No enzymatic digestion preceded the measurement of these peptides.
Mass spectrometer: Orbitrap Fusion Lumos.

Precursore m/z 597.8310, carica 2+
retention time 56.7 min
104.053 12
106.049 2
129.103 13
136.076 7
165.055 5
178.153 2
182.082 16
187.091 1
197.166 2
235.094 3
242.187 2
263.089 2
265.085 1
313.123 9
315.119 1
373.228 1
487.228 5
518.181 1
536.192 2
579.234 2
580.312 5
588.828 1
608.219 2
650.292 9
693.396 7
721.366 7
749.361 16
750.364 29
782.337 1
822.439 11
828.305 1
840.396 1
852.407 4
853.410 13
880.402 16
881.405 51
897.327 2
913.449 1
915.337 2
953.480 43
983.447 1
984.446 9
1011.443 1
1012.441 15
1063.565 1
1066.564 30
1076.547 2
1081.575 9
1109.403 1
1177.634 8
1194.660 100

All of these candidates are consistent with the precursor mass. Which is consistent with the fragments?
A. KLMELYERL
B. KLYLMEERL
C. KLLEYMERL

Choice A (KLMELYERL). Matched fragment ions of the b and y series: 8 for A, 4 for B and 5 for C.

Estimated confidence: 0.99
Marked peaks: 104.053 is immonium M, 136.076 is immonium Y, 242.187 is b2, 373.228 is b3, 580.312 is y4, 588.828 is precursor-18^2, 693.396 is y5, 822.439 is y6, 953.480 is y7, 1063.565 is b8, 1066.564 is y8, 1194.660 is precursor
Probable co-eluting peptide: TRNDYVMMY/2 at m/z 596.76, with 182.082 is y1, 313.123 is y2, 487.228 is b4, 650.292 is b5, 749.361 is b6, 880.402 is b7, 1011.443 is b8